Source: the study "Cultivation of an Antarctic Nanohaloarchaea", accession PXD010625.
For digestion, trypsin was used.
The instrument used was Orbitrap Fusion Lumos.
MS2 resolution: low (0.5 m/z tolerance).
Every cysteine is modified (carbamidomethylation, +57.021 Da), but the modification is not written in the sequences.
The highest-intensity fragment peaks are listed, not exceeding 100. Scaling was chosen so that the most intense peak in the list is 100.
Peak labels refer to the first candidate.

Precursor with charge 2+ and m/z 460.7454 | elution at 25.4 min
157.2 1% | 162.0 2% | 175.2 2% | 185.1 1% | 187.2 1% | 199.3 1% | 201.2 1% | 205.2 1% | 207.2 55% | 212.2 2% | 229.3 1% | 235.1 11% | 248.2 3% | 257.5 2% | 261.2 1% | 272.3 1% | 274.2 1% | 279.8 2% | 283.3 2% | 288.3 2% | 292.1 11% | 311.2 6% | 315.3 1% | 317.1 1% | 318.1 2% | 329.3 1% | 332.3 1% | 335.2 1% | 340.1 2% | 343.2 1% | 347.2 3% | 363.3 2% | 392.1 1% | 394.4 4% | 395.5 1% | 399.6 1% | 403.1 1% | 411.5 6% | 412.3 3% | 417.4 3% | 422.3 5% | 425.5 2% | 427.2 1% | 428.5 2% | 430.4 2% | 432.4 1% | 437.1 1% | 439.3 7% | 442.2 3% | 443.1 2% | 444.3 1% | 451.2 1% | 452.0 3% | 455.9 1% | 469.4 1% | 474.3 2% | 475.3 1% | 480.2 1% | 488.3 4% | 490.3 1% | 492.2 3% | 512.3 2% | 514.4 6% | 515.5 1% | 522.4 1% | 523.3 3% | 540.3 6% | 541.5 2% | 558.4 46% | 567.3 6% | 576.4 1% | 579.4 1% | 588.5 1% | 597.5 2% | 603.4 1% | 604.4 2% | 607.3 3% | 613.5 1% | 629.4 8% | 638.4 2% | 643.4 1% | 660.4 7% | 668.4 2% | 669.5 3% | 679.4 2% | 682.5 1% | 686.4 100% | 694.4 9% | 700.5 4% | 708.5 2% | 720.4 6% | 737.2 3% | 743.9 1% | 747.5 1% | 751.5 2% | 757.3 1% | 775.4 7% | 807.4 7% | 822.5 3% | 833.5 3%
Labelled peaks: y7 = 686.4, a2 = 207.2, y5 = 558.4, b3 = 292.1, b2 = 235.1, y6 = 629.4, y5-18 = 540.3, y3 = 347.2, b5-18 = 442.2, y2 = 248.2, y7-17 = 669.5, y8 = 833.5, y5-18 iso1 = 541.5
Peptide: SFGAPNVTK (0.99)
Modifications: none
Calculated monoisotopic mass: 919.4763 Da
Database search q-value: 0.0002
Stretches of unproven order: P5-N6, T8-K9